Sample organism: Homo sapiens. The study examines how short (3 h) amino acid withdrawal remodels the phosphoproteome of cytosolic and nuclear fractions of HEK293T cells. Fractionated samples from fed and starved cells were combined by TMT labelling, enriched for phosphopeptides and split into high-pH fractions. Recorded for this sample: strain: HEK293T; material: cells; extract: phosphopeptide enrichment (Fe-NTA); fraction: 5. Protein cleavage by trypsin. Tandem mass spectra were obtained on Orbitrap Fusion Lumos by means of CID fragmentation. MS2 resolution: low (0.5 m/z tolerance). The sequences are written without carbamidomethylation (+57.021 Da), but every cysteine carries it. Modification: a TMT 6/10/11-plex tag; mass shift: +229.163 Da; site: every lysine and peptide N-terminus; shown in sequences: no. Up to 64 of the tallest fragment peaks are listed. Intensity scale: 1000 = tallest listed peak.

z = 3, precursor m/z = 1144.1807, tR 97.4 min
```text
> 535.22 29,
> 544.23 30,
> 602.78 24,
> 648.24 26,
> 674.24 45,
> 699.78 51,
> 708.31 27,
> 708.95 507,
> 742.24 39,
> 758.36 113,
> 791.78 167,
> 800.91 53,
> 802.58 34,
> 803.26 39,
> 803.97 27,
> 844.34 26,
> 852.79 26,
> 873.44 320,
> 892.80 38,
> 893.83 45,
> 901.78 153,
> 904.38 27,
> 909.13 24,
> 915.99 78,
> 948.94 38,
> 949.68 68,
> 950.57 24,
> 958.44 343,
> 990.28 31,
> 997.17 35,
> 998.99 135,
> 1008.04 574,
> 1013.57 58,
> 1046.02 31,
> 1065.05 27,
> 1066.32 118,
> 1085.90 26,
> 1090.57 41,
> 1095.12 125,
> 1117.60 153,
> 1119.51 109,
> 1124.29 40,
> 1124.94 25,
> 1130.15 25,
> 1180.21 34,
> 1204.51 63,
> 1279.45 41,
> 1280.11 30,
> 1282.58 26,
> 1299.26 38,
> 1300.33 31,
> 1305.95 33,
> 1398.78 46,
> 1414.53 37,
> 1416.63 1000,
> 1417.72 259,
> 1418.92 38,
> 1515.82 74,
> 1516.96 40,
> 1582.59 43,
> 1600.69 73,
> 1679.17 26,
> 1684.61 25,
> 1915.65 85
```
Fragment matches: 535.22 (y5) | 648.24 (y6) | 873.44 (y9) | 1117.60 (y11) | 1204.51 (y12) | 602.78 (y12++) | 1416.63 (y14) | 708.95 (y14++) | 1515.82 (y15) | 915.99 (y18++) | 1066.32 (y21++) | 1414.53 (b10) | 1600.69 (b12) | 901.78 (b14++) | 1915.65 (b15) | 958.44 (b15++) | 1008.04 (b16++) | 674.24 (b4-H3PO4) | 1013.57 (b7-H3PO4) | 1282.58 (b9-NH3) | 1582.59 (b12-H2O) | 791.78 (b12-H2O++) | 998.99 (b16-H2O++) | 1065.05 (b18-H3PO4++) | 758.36 (y15++ or y8-H2O) | 1417.72 (y14 iso1) | 1516.96 (y15 iso1)
Peptide call: TCNS[+79.9663]PQNSTDSVSDIVPDSPFPGALGSDTR (leaning); alternatively T[+79.9663]CNSPQNSTDSVSDIVPDSPFPGALGSDTR (doubtful)
Positional isomers that this scan does not fully resolve.
Neutral mass: 3429.520 Da